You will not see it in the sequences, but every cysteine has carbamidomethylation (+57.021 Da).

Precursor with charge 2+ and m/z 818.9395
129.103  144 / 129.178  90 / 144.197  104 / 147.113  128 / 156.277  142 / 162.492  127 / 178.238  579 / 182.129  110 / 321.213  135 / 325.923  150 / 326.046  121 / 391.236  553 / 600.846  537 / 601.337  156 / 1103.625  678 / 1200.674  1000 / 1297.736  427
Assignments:
147.113 y1 +K
391.236 y3 +PF
1103.625 y10
1200.674 y11 +P
600.846 y11²⁺
1297.736 y12 +P
129.103 y1-H2O
Rank 1: (pyro)-QDLPPPGGYKPIPFK
Estimated probability: 90%
Modified residues: cyclisation to pyroglutamate on the N-terminus
Elemental formula: C80H117N17O20
Theoretical neutral mass: 1635.8661 Da
Mass error: -1.0 ppm
Matched intensity: 67%
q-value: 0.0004
From protein: NADH dehydrogenase [ubiquinone] 1 alpha subcomplex subunit 13 (LOC113493846, A0A7E5VHF0)
Protein positions: 11-25
Protein's organism: Trichoplusia ni
Order not fixed by the main ion series: Q1-L3, P6-I12, P13-F14

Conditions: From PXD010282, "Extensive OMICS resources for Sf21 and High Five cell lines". The study covers Spodoptera frugiperda and Trichoplusia ni. Sample conditions: strain: High Five; material: cells; extract: tryptic peptides, high pH reversed-phase prefractionated; method: MaxQuant Andromeda peak list, HCD FTMS. Protease for the digest: trypsin. Fragments with a clear isotope pattern were recalculated as singly charged ions.